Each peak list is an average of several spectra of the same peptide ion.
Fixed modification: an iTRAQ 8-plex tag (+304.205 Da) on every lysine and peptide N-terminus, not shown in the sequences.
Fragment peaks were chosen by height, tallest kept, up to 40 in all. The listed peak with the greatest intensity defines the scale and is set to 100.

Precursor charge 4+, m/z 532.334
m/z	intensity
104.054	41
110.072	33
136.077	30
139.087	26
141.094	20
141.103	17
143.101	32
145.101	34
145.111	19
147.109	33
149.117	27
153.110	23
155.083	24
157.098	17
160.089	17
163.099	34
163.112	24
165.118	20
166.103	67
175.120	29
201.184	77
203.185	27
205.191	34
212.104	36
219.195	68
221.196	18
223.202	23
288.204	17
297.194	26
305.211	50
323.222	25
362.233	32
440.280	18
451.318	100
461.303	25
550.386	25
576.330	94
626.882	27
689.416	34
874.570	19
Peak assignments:
| m/z | ion |
|---|---|
| 104.054 | M immonium |
| 212.104 | int PGG |
| 305.211 | whole tag |
| 362.233 | b1 |
| 451.318 | y1 |
| 461.303 | b2 |
| 550.386 | y2 |
| 576.330 | b3 |
| 626.882 | b6^2 |
| 689.416 | b4 |
| 874.570 | y6 |
Interpretation: GVDIMKPGGLVK
Confidence: firm
Molecular formula: C75[13C]21H168N23[15N]3O24S
Monoisotopic mass: 2125.3061 Da
Matched intensity: 36%
Backbone bonds with an ion: 7 of 11
Source protein: Cation/acetate symporter ActP (actP, P32705)
Protein positions: 248-259
Taxon: Escherichia coli
Residues the ladder does not order: M5-K6, P7-L10

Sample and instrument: The sample was taken from Escherichia coli. The peptide ions were fragmented by HCD.